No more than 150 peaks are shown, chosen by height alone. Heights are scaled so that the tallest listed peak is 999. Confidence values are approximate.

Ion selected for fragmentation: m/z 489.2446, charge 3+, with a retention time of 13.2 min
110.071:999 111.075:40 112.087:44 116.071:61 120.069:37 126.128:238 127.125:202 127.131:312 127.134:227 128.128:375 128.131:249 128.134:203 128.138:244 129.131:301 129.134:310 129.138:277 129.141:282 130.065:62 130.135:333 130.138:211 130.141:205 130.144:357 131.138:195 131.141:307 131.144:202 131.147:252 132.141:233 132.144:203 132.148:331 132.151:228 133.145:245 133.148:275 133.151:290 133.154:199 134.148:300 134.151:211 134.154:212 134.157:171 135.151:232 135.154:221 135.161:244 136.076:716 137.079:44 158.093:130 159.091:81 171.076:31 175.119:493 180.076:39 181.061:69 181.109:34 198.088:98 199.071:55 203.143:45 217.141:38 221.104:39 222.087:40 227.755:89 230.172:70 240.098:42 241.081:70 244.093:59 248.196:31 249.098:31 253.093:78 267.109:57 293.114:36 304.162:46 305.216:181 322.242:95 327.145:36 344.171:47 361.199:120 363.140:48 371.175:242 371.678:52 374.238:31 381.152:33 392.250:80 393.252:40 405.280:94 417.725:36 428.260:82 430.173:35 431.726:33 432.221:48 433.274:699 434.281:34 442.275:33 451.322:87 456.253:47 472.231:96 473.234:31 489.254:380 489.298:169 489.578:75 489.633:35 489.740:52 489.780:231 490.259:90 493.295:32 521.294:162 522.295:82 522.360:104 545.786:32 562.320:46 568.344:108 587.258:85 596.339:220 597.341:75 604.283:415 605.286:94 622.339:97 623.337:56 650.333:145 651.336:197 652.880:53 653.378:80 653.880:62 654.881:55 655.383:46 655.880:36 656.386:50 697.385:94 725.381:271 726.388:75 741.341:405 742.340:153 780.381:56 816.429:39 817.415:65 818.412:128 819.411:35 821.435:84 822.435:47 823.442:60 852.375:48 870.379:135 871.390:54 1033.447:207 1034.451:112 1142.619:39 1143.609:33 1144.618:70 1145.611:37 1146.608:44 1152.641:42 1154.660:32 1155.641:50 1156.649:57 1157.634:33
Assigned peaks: y1 (175.119), y2 (361.199), y4 (604.283), y5 (741.341), y5(2+) (371.175), y6 (870.379), y7 (1033.447), b1 (433.274), b2 (596.339), b3 (725.381), b4(2+) (431.726), y1-NH3 (158.093), y2-NH3 (344.171), y3-NH3 (472.231), y4-NH3 (587.258), y6-H2O (852.375), a1 (405.280), a2 (568.344), a3 (697.385), DQ internal (244.093), EH-H2O internal (249.098), HD internal (253.093), EH internal (267.109), YE internal (293.114), HDQ internal (381.152), YEH internal (430.173), Imm-H (110.071), Imm-R-NH3 (112.087), Imm-Y (136.076), Imm-W (159.091), cleaved tag (305.216), reporter ion (126.128), reporter ion (127.125), reporter ion (127.131), reporter ion (127.134), reporter ion (128.128), reporter ion (128.131), reporter ion (128.134), reporter ion (128.138), reporter ion (129.131), reporter ion (129.134), reporter ion (129.138), reporter ion (129.141), reporter ion (130.135), reporter ion (130.138), reporter ion (130.141), reporter ion (130.144), reporter ion (131.138), reporter ion (131.141), reporter ion (131.144), reporter ion (131.147), reporter ion (132.141), reporter ion (132.144), reporter ion (132.148), reporter ion (132.151), reporter ion (133.145), reporter ion (133.148), reporter ion (133.151), reporter ion (133.154), reporter ion (134.148), reporter ion (134.151), reporter ion (134.154), reporter ion (134.157), reporter ion (135.151), reporter ion (135.154), reporter ion (135.161), Imm-H M+1 (111.075), Imm-Y M+1 (137.079), y5(2+) M+1 (371.678), b1 M+1 (434.281), y3-NH3 M+1 (473.234), b2 M+1 (597.341), y4 M+1 (605.286), b3 M+1 (726.388), y5 M+1 (742.340), y6 M+1 (871.390), y7 M+1 (1034.451)
Putative IDs:
1. [TMTpro]-QYEHDQWR [very strong, 99%]
Chemical formula: C59[13C]7H93N17[15N]2O19
Calculated monoisotopic mass: 1464.7071 Da
Precursor mass error: +3.3 ppm
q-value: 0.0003
Measured neutral mass: 1464.712 Da
Order not fixed by the main ion series: D5-Q6

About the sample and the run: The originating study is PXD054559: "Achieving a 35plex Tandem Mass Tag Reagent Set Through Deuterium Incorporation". The biological source of the sample is Homo sapiens. Cell lysis in 8 M urea/EPPS, reduction (TCEP), alkylation (iodoacetamide), chloroform-methanol precipitation, Lys-C/trypsin digestion, TMTpro/TMTproD labelling with bridge channel, pooling, Sep-Pak desalting; Orbitrap Exploris 480 / Eclipse LC-MS/MS. The sample: material: cells. The proteins had been digested by trypsin. Precursor fragmentation: HCD.